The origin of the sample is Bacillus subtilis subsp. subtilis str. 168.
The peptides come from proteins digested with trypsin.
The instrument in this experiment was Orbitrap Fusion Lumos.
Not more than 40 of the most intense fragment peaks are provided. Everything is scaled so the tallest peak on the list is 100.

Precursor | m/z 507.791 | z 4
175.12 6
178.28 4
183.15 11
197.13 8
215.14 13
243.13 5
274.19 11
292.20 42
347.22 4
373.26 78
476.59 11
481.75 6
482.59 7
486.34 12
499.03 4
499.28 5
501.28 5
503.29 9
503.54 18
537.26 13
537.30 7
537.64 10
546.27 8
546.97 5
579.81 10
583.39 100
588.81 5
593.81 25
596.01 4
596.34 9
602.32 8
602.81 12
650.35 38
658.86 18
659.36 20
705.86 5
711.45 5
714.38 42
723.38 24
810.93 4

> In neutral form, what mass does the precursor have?
Evaluating 4 × (m/z − 1.00728) gives 2027.135 Da.

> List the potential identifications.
{"ELAMTIHTHGIIQPIVVR": "99%"}

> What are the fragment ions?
[(175.12, "y1"), (274.19, "y2"), (373.26, "y3"), (486.34, "y4"), (583.39, "y5"), (292.20, "y5^2"), (711.45, "y6"), (596.01, "y16^3"), (243.13, "b2"), (602.81, "b11^2"), (659.36, "b12^2"), (723.38, "b13^2"), (482.59, "b13^3"), (537.26, "b10-H2O^2"), (593.81, "b11-H2O^2"), (650.35, "b12-H2O^2"), (714.38, "b13-H2O^2"), (215.14, "a2"), (503.29, "p-H2O^4"), (503.54, "p-NH3^4"), (596.34, "y16^3 iso1")]

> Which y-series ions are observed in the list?
y1, y2, y3, y4, y5, y6 and y16.

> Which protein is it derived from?
Nucleoid occlusion protein (noc, P37524), residues 56 to 73.

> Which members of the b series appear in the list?
b2, b11, b12 and b13.

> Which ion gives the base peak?
The annotation at m/z 583.39 is y5, which stands for the last 5 residues (PIVVR), charge 1+.